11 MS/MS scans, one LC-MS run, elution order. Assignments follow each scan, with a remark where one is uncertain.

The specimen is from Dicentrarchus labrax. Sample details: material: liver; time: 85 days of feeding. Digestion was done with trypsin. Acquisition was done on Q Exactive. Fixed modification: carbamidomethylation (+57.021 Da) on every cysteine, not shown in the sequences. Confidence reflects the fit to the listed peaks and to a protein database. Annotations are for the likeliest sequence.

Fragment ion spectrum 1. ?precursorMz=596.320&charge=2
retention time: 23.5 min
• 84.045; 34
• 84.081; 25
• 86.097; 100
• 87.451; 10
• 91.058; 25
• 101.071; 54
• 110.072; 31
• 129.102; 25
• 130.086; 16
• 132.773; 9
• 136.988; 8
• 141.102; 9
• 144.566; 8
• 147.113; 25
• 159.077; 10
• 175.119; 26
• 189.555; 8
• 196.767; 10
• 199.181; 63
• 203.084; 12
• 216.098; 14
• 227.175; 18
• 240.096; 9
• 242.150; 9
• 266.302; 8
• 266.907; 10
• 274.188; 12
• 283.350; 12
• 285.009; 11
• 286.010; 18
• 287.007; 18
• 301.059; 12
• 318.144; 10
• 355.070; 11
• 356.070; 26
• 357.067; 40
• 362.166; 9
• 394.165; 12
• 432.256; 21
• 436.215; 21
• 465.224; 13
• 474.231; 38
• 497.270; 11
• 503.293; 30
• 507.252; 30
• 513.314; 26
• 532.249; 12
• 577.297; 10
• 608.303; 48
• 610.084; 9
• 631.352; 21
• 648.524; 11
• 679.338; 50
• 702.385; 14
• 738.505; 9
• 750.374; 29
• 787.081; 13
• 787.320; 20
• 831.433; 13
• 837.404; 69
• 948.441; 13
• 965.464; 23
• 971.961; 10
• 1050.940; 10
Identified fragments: 175.119 y1; 436.215 y4; 507.252 y5; 608.303 y6; 679.338 y7; 750.374 y8; 837.404 y9; 965.464 y10; 227.175 b2; 948.441 y10-NH3; 474.231 y10-H2O++; 199.181 a2; 84.045 imm Q-NH3; 86.097 imm L/I; 101.071 imm Q
Putative peptide: LLQSAATASSSR (secure)
PTMs: none; Molecular formula: C48H86N16O19; Cleavages seen: 8 of 11; Source protein: Lamin A/C (LOC127367327, A0A8C4EMZ1); Position in protein: 410-421; Protein's organism: Dicentrarchus labrax

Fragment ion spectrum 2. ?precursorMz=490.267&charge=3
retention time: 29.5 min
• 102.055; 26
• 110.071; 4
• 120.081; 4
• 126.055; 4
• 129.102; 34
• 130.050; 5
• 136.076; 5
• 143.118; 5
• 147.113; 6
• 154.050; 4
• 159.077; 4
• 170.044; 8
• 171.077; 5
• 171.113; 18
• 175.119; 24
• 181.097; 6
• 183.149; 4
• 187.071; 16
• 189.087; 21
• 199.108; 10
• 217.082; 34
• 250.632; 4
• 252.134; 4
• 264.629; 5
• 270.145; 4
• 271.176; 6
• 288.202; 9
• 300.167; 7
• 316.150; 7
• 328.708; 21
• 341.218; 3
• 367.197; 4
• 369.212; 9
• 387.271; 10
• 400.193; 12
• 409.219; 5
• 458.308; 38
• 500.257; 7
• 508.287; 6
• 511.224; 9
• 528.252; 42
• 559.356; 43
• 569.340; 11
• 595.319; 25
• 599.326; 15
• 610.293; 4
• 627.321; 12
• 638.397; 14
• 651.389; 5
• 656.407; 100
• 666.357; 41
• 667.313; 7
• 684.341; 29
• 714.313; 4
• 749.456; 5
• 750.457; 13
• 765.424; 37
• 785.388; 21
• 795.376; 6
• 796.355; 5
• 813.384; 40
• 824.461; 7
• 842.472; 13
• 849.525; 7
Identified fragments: 175.119 y1; 288.202 y2; 387.271 y3; 458.308 y4; 559.356 y5; 656.407 y6; 328.708 y6++; 842.472 y8; 400.193 b3; 528.252 b4; 264.629 b4++; 627.321 b5; 684.341 b6; 813.384 b7; 271.176 y2-NH3; 638.397 y6-H2O; 824.461 y8-H2O; 511.224 b4-NH3; 610.293 b5-NH3; 667.313 b6-NH3; 795.376 b7-H2O; 796.355 b7-NH3; 500.257 a4; 599.326 a5; 785.388 a7; 143.118 int(AV-CO); 159.077 int(GE-CO); 171.113 int(AV); 181.097 int(PT-H2O); 187.071 int(GE); 199.108 int(PT); 252.134 int(PTA-H2O); 270.145 int(PTA); 369.212 int(PTAV); 102.055 imm E
Putative peptide: QRDQVGEPTAVIR (secure)
PTMs: none; Molecular formula: C61H105N21O21; Cleavages seen: 10 of 12

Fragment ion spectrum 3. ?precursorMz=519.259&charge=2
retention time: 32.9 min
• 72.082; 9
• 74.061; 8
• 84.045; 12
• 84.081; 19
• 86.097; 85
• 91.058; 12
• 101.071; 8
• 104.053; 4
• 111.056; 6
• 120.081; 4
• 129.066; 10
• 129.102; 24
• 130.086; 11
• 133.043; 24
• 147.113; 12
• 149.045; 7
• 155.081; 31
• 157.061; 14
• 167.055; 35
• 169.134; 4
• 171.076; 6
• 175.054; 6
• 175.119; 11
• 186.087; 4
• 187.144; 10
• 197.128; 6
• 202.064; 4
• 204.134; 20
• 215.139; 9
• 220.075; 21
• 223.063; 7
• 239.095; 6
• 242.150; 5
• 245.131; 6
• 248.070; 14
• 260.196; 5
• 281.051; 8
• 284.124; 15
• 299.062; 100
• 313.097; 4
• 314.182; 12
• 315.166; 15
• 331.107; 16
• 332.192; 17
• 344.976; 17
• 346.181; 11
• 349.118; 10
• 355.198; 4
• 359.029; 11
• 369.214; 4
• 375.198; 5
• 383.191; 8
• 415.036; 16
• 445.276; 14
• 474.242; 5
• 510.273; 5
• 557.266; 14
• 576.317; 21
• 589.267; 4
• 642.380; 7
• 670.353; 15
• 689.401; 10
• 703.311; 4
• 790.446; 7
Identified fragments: 147.113 y1; 204.134 y2; 332.192 y3; 445.276 y4; 576.317 y5; 689.401 y6; 790.446 y7; 248.070 b2; 349.118 b3; 129.102 y1-H2O; 130.086 y1-NH3; 314.182 y3-H2O; 315.166 y3-NH3; 331.107 b3-H2O; 133.043 a1; 220.075 a2; 346.181 int(TIM); 74.061 imm T; 84.045 imm Q-NH3; 84.081 imm K-NH3; 86.097 imm L/I; 101.071 imm Q; 104.053 imm M
Putative peptide: CSTIMIQGK (secure)
PTMs: only the fixed ones; Molecular formula: C42H76N12O14S2; Cleavages seen: 7 of 8

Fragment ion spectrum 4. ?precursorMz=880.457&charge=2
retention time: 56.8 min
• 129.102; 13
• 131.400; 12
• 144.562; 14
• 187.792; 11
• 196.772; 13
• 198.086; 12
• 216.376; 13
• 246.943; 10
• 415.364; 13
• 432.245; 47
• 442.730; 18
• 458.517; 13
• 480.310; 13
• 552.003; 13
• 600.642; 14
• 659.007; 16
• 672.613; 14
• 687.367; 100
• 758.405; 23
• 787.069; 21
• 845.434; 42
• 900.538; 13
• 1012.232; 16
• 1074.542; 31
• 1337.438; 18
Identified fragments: 432.245 y4; 687.367 y7; 758.405 y8; 845.434 y9; 1074.542 y11; 129.102 y1-H2O
Putative peptide: ILDSGSLTQSAPASPTSK (probable)
PTMs: none; Molecular formula: C74H126N20O29; Cleavages seen: 5 of 17; Source protein: Regulatory-associated protein of mTOR (rptor, A0A8C4F5N0); Position in protein: 852-869; Protein's organism: Dicentrarchus labrax

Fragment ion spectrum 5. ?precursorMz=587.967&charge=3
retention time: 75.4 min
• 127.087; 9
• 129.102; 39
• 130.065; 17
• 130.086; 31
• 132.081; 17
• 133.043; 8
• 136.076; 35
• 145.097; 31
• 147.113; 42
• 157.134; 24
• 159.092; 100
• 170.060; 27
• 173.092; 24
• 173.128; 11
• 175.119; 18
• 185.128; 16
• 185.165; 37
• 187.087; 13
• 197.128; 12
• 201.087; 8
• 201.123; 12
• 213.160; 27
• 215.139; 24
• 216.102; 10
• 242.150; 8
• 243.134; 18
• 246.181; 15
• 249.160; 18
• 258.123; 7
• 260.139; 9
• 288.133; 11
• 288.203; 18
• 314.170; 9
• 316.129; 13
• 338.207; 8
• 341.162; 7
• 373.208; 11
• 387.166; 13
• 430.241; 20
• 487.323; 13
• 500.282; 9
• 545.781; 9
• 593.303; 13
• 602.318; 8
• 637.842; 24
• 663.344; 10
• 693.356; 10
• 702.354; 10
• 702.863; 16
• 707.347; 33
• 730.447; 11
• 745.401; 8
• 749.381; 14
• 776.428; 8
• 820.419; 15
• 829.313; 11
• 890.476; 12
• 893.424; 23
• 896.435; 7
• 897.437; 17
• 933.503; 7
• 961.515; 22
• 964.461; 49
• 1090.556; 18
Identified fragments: 147.113 y1; 246.181 y2; 487.323 y5; 730.447 y7; 890.476 y8; 961.515 y9; 1090.556 y10; 545.781 y10++; 602.318 y11++; 637.842 y12++; 173.092 b2; 129.102 y1-H2O; 130.086 y1-NH3; 693.356 y13-H2O++; 341.162 b3-H2O; 145.097 a2; 242.150 int(AGL); 314.170 int(EAL); 387.166 int(WEA); 133.043 imm C(cam); 159.092 imm W
Putative peptide: ATWEALEACKDAGLVK (secure)
PTMs: only the fixed ones; Molecular formula: C77H124N20O25S; Cleavages seen: 10 of 15

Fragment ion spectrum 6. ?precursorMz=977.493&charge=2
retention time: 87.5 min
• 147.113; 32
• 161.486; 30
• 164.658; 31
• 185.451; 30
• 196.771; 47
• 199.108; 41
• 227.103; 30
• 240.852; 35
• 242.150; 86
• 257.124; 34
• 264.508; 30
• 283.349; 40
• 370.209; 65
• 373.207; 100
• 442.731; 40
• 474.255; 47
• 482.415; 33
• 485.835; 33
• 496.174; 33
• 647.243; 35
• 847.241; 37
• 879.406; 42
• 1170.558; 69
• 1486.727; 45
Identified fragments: 147.113 y1; 373.207 y3; 474.255 y4; 879.406 y7; 1170.558 y9; 242.150 b2; 370.209 b3; 199.108 int(TP); 227.103 int(PE); 257.124 int(QQ)
Putative peptide: LQQVDSLYKEFETPEK (probable)
PTMs: none; Molecular formula: C88H136N20O30; Cleavages seen: 7 of 15; Source protein: Nucleolar protein 58 (nop58, A0A8C4H7H3); Position in protein: 22-37; Protein's organism: Dicentrarchus labrax

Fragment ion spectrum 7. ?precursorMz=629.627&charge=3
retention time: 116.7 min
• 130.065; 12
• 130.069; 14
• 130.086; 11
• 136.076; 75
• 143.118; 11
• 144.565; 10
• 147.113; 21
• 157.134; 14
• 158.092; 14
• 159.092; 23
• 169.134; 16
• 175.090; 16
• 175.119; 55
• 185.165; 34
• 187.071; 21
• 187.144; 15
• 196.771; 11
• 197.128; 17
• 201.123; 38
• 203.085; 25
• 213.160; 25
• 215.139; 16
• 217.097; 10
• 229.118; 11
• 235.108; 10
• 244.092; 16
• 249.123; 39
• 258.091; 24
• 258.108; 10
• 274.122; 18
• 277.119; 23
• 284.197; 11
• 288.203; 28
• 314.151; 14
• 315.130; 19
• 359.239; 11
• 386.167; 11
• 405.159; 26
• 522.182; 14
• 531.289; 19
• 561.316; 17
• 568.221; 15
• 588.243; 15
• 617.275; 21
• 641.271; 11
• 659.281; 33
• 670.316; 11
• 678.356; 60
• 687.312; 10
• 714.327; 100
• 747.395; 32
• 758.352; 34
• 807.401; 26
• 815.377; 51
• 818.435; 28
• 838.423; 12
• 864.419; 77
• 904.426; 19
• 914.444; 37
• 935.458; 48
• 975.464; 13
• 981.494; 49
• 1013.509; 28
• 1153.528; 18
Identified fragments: 175.119 y1; 288.203 y2; 531.289 y4; 678.356 y5; 807.401 y6; 864.419 y7; 935.458 y8; 1153.528 y10; 229.118 b2; 158.092 y1-NH3; 201.123 a2; 244.092 int(GGE); 258.108 int(AGE); 136.076 imm Y
Putative peptide: LDGGEYVSMAGEFNELR (secure)
PTMs: none; Molecular formula: C81H123N21O29S; Cleavages seen: 9 of 16; Source protein: 2,4-dienoyl-CoA reductase [(3E)-enoyl-CoA-producing], mitochondrial (decr1, A0A8P4KTI0); Position in protein: 312-328; Protein's organism: Dicentrarchus labrax

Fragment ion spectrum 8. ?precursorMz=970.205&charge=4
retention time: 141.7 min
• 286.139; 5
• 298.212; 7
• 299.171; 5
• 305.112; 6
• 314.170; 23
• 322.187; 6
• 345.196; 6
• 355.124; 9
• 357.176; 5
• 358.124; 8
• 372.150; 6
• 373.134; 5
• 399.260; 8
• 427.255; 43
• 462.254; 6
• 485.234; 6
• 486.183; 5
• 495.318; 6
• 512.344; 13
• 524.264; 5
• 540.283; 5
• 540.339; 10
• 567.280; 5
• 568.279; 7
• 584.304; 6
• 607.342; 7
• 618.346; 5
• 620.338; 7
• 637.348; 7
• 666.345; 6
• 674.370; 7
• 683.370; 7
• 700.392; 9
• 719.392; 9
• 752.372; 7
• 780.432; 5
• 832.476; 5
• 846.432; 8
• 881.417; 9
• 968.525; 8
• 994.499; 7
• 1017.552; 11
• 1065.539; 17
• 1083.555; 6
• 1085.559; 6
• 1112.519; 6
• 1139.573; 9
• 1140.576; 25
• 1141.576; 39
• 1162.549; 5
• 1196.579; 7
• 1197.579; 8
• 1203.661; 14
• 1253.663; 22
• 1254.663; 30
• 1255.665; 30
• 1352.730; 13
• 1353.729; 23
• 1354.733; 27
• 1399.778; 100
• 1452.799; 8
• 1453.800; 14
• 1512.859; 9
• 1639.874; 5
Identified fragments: 322.187 y2; 524.264 y4; 637.348 y5; 752.372 y6; 881.417 y7; 994.499 y8; 1065.539 y9; 1196.579 y10; 1197.579 y10 isotope
Putative peptide: MGAISQSNVNLVGSHCGVSIGEDGPSQMALEDLAMFR (uncertain)

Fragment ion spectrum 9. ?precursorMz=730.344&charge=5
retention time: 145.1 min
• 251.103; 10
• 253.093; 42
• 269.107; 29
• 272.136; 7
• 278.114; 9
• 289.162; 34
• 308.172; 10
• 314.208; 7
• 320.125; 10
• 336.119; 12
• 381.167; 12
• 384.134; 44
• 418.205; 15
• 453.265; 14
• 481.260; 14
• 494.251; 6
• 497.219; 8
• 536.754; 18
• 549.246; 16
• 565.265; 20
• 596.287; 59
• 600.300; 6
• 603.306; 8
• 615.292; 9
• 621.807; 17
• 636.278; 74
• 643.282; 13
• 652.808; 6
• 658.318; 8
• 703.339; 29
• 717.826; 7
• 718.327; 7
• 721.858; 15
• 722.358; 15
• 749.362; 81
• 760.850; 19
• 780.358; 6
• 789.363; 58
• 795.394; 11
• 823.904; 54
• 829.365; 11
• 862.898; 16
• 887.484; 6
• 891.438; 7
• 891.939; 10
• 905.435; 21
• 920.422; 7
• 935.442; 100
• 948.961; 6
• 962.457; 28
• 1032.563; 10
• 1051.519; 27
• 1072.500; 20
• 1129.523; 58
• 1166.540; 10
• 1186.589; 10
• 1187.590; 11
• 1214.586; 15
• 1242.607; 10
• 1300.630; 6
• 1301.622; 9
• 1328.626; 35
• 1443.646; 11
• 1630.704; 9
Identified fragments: 289.162 y2; 418.205 y3; 549.246 y4; 636.278 y5; 749.362 y6; 935.442 y7; 1072.500 y8; 536.754 y8++; 1129.523 y9; 565.265 y9++; 1242.607 y10; 621.807 y10++; 703.339 y11++; 760.850 y12++; 789.363 y13++; 862.898 y14++; 481.260 b4; 596.287 b5; 721.858 b12++; 795.394 b13++; 823.904 b14++; 905.435 b15++; 962.457 b16++; 272.136 y2-NH3; 780.358 y13-H2O++; 453.265 a4; 253.093 int(HD); 269.107 int(MH); 278.114 int(YN); 308.172 int(LGH); 320.125 int(FGD); 336.119 int(GDY); 381.167 int(GHW); 384.134 int(MHD); 494.251 int(LGHW); 497.219 int(IMHD); 603.306 int(PFAMR); 722.358 b12++ isotope
Putative peptide: VIMHDPFAMRPFFGYNFGDYLGHWLSMENR (secure)
PTMs: none; Molecular formula: C170H235N43O42S3; Cleavages seen: 19 of 29; Source protein: phosphoenolpyruvate carboxykinase (GTP) (pck2, A0A8C4DW15); Position in protein: 503-532; Protein's organism: Dicentrarchus labrax

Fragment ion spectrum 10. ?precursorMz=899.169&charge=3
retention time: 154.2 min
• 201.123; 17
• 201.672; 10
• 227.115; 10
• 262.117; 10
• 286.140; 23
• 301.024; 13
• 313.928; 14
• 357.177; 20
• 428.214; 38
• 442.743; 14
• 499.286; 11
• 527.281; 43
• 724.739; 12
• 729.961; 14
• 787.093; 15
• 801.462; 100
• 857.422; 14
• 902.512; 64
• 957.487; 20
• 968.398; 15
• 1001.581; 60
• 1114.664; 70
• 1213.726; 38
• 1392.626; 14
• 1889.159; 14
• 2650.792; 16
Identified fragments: 801.462 y7; 902.512 y8; 1001.581 y9; 1114.664 y10; 1213.726 y11; 286.140 b3; 357.177 b4; 428.214 b5; 527.281 b6; 499.286 a6; 201.123 int(VT)
Putative peptide: ADVAAVVMQEGLANLVLVTPAMTLLR (probable)
PTMs: none; Molecular formula: C119H207N31O35S2; Cleavages seen: 9 of 25; Source protein: Protein pelota homolog (pelo, A0A8P4KBG5); Position in protein: 137-162; Protein's organism: Dicentrarchus labrax

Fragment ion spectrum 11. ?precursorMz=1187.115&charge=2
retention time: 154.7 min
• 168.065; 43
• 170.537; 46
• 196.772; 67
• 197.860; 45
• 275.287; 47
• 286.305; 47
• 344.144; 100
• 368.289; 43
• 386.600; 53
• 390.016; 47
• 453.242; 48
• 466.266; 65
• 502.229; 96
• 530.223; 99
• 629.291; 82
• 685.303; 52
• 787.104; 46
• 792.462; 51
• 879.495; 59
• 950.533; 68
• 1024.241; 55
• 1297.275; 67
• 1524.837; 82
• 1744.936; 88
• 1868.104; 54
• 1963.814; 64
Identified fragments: 466.266 y4; 792.462 y8; 879.495 y9; 950.533 y10; 1524.837 y16; 1744.936 y18; 344.144 b3; 530.223 b4; 629.291 b5; 502.229 a4
Putative peptide: [Acetyl]-SVDWVGYGYAALVASGGVIGYVK (probable)
PTMs: acetylation on the N-terminus; Molecular formula: C112H165N25O32; Cleavages seen: 8 of 22